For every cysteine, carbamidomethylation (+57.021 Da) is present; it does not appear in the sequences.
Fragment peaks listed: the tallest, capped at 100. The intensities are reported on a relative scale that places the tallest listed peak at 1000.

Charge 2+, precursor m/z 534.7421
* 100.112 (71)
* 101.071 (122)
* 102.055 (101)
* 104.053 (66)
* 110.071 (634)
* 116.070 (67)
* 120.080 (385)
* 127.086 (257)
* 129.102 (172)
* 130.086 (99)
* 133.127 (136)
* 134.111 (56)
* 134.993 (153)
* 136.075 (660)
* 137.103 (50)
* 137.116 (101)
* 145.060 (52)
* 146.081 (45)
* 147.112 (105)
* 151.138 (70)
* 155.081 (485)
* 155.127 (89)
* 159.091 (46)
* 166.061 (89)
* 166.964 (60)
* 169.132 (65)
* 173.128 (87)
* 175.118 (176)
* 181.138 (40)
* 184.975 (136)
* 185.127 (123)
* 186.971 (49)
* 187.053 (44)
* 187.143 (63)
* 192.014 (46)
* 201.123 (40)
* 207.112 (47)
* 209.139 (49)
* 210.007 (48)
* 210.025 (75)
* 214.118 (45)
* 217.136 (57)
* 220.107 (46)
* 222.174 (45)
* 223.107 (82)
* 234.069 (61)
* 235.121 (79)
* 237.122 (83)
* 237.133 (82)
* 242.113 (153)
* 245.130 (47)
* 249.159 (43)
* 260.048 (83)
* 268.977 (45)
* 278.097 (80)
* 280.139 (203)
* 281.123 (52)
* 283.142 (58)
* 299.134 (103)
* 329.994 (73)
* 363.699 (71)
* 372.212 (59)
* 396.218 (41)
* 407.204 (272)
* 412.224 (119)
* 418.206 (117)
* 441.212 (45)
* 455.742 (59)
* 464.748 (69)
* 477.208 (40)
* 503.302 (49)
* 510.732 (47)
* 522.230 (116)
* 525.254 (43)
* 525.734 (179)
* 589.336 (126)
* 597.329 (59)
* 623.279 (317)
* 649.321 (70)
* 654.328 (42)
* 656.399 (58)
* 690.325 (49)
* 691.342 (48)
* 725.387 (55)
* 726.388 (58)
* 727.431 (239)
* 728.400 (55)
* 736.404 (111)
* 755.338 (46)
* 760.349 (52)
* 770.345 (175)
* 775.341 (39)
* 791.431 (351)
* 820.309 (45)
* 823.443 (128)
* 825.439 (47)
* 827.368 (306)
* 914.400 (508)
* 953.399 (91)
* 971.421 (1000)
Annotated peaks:
ion	m/z
y1	175.118
y3	407.204
y4	522.230
y5	623.279
y6	770.345
y7	827.368
y8	914.400
y9	971.421
b2	155.081
b3	242.113
b4	299.134
y9-H2O^2+	477.208
b4-H2O	281.123
a2	127.086
a3	214.118
p-H2O^2+	525.734
imm. M	104.053
imm. F	120.080
Match: PGSGFTN[Deamidated]TMR
Probability correct: 0.99
Calculated mass: 1067.4706 Da | Precursor mass error: -0.9 ppm | Intensity explained: 38% | Bonds covered: 8 of 9 | Organism: Homo sapiens | Precursor neutral mass: 1067.470 Da

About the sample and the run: This sample is of Homo sapiens origin. Recorded for this sample: material: cultured cells; method: SILAC triplex (light, medium, heavy), Q Exactive HCD DDA; mixed cell types: embryonic stem cells, embryonic stem cell-derived MSC, bone marrow-derived MSC; extract: cytosolic protein fraction; fraction: 11. Peptides were generated by digestion with trypsin. For these spectra the fragmentation method was HCD.